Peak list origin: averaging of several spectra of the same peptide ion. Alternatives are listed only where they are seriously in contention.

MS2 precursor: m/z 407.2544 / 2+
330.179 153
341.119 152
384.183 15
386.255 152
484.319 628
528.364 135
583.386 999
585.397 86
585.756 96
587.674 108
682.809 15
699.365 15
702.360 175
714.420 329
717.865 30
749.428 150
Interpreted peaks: 330.179 [b3], 484.319 [y4], 583.386 [y5], 714.420 [y6]
Sequence: VMVVIPR - 0.95
Modifications: none
Molecular formula: C37H68N10O8S
Explained intensity: 65%
Stretches of unproven order: V4-R7

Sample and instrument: The sample was sourced from Zea mays. Fragmentation was done with CID.